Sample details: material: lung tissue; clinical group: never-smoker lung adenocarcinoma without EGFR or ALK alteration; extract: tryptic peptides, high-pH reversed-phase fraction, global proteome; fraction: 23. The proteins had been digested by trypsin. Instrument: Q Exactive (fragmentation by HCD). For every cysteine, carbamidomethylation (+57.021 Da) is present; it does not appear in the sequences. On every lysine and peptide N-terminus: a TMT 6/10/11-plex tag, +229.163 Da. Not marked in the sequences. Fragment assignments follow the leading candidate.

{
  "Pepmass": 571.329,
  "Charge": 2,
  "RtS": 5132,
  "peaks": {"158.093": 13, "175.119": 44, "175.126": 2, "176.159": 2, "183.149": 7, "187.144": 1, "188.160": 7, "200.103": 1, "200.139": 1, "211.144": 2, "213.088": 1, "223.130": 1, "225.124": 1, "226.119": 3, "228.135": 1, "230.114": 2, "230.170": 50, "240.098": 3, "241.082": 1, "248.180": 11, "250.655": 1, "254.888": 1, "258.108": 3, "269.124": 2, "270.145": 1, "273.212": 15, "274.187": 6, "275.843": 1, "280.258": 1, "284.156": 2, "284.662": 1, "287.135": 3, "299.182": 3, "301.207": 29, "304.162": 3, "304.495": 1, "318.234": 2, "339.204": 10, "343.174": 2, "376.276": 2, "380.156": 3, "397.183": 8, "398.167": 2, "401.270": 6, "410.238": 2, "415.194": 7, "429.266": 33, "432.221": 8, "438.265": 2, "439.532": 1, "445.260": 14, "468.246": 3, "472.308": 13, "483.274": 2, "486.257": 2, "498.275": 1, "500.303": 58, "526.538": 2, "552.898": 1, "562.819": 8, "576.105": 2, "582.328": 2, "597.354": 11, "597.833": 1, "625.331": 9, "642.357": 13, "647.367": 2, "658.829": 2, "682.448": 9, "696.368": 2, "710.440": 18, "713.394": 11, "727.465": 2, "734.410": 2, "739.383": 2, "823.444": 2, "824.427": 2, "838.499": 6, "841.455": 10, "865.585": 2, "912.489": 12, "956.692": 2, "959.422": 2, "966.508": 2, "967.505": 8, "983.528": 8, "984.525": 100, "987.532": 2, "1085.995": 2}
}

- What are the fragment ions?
  158.093 → y1-NH3
175.119 → y1
183.149 → internal PI-CO
200.103 → internal QA
211.144 → internal PI
230.114 → internal QE-CO
230.170 → intact tag
240.098 → internal QE-H2O
258.108 → internal QE
273.212 → a1
287.135 → y2-NH3
301.207 → b1
304.162 → y2
339.204 → internal PIQ
401.270 → a2
410.238 → internal QAPI
415.194 → y3-NH3
429.266 → b2
432.221 → y3
468.246 → internal PIQE
472.308 → a3
483.274 → b3-NH3
500.303 → b3
562.819 → precursor-NH3++
597.354 → b4
625.331 → y5-NH3
642.357 → y5
682.448 → a5
696.368 → y6-NH3
710.440 → b5
713.394 → y6
823.444 → y7-H2O
824.427 → y7-NH3
838.499 → b6
841.455 → y7

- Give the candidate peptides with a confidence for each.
  1. AQAPIQER - very high

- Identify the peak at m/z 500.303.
  m/z 500.303 represents b3, namely the first 3 residues (AQA), charge 1+.

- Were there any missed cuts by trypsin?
  No missed cleavages.

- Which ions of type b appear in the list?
  b1, b2, b3, b4, b5 and b6.

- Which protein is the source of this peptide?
  Ladinin-1 (LAD1, O00515), residues 105 to 112.